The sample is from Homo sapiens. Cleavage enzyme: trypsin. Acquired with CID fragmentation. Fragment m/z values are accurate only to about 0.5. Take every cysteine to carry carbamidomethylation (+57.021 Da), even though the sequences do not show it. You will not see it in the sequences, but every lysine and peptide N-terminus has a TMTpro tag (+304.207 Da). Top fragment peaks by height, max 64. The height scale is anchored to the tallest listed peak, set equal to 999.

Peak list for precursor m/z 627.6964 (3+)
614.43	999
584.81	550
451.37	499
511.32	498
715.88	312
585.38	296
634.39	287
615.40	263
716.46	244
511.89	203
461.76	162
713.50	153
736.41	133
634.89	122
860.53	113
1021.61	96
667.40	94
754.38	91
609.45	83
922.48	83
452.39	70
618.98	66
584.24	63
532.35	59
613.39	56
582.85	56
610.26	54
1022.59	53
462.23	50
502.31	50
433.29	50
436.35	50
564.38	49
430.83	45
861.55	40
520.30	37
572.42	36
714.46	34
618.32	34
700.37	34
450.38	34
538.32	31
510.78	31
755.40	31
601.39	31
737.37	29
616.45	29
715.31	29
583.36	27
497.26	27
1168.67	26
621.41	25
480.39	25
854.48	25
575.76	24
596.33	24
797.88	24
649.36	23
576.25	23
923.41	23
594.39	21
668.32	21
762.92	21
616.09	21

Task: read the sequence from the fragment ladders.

The neutral mass calculated from the precursor m/z 627.6964 and charge 3+ is 1880.067 Da.

With water plus a proton (19.018) as the starting point, the y ladder from the C-terminus reads:
y1 451.37: +432.35 = K(+304.21)
y2 614.43: +163.06 = Y
y3 713.50: +99.07 = V
y4 860.53: +147.03 = F
Interval from the last y ion to the full peptide (MH+): 1020.54 = an unassigned stretch

In the b series, reading runs from the N-terminus and begins at a proton (1.007):
b2 520.30: +519.29 = maybe N + T, or Q + S, after taking off the terminal +304.21; order not shown
b3 667.40: +147.10 = F
b4 754.38: +86.98 = S
b6 922.48: +168.10 = maybe A + P; order not shown
b7 1021.61: +99.13 = V
b8 1168.67: +147.06 = F
Going from the last b ion to the whole peptide (MH+ minus water): 694.39 = an unassigned stretch

Reading, N- to C-terminus: [519.29 Da]FS[168.10 Da]VFVYK (unresolved stretches are given as masses).

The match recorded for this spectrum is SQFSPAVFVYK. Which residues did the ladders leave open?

519.29: [+304.2071]-SQ, 519.298 by calculation
168.10: PA, 168.090 by calculation
The peptide's calculated mass is 1880.069 Da.

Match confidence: 98%
Peak labels: 451.37 (y1); 614.43 (y2); 713.50 (y3); 860.53 (y4); 480.39 (y5^2); 564.38 (y7^2); 520.30 (b2); 667.40 (b3); 754.38 (b4); 922.48 (b6); 461.76 (b6^2); 1021.61 (b7); 511.32 (b7^2); 1168.67 (b8); 584.81 (b8^2); 634.39 (b9^2); 715.88 (b10^2); 433.29 (y1-H2O); 649.36 (b3-H2O); 736.41 (b4-H2O or y10-H2O^2); 452.39 (y1 isotope); 615.40 (y2 isotope); 668.32 (b3 isotope); 714.46 (y3 isotope); 755.40 (b4 isotope); 861.55 (y4 isotope); 923.41 (b6 isotope); 1022.59 (b7 isotope)